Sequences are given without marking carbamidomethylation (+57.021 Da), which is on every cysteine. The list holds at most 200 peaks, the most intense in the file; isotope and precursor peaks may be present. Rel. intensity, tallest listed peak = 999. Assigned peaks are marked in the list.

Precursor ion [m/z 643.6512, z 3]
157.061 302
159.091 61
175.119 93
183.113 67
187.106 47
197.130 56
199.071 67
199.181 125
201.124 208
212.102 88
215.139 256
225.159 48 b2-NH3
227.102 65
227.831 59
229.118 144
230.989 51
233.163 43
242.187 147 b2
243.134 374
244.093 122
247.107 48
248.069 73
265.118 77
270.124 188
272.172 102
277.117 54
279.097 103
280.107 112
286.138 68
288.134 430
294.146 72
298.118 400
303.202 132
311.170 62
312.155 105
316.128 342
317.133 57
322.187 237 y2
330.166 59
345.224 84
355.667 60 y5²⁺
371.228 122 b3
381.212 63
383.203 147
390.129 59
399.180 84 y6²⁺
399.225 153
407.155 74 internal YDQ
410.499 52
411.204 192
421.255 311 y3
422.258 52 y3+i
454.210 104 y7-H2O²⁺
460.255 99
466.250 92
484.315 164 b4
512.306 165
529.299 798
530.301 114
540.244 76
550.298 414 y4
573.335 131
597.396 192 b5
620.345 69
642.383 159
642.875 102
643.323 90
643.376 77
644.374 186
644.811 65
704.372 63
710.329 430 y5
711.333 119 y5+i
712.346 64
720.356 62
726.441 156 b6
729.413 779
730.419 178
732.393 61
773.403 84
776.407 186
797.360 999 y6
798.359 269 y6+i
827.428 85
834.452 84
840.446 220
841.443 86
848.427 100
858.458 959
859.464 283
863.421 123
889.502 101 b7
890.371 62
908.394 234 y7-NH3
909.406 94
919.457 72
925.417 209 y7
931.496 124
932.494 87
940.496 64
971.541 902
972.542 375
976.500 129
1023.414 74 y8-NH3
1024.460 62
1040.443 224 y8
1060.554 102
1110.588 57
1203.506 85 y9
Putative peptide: IKELIEYDQSCEVRF (confidence 99%)
Molecular formula: C85H133N21O28S
Monoisotopic mass: 1927.9350 Da
Precursor error: -1.7 ppm
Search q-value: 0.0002
Organism: Aquifex aeolicus
Measured neutral mass: 1927.932 Da
Residues the ladder does not order: I1-K2, R14-F15

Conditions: The biological material was derived from Aquifex aeolicus. Recorded for this sample: strain: VF5; material: cells; medium: SME mineral medium with H2/CO2 and thiosulfate; time: late exponential phase; extract: soluble fraction. Proteins were subjected to digestion with trypsin. Tandem mass spectra were obtained on Q Exactive by means of HCD fragmentation.